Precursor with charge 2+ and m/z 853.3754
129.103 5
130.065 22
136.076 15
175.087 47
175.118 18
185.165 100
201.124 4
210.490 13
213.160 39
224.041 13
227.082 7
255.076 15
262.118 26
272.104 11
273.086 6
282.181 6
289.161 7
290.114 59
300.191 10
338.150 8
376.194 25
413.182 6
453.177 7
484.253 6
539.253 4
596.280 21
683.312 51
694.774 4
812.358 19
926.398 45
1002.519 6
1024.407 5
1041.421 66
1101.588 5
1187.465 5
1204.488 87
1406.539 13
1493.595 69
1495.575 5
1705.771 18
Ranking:
* VISW[Oxidation]YDNESGYSNR, probability 0.90
Calculated monoisotopic mass: 1704.7380 Da
Bond coverage: 12 of 13
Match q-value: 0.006
Protein match: Glyceraldehyde-3-phosphate dehydrogenase 1 (gapA, P09124)
Protein positions: 309-322
Protein's organism: Bacillus subtilis
Measured neutral mass: 1704.736 Da
Stretches of unproven order: V1-I2
Ions assigned: 136.076 Y immonium | 175.118 y1 | 185.165 a2 | 201.124 int IS | 213.160 b2 | 262.118 int SW[Oxidation]-CO | 272.104 int SW[Oxidation]-H2O | 282.181 b3-H2O | 289.161 y2 | 290.114 int SW[Oxidation] | 300.191 b3 | 376.194 y3 | 453.177 int SW[Oxidation]Y | 484.253 b4-H2O | 539.253 y4 | 596.280 y5 | 683.312 y6 | 694.774 y11-H2O^2+ | 812.358 y7 | 926.398 y8 | 1024.407 y9-NH3 | 1041.421 y9 | 1187.465 y10-NH3 | 1204.488 y10 | 1493.595 y12

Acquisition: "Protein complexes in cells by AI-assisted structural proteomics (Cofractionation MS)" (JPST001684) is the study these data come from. Species: Bacillus subtilis subsp. subtilis str. 168. Sample details: strain: 168. The proteins had been digested by trypsin. Instrument used: Q Exactive.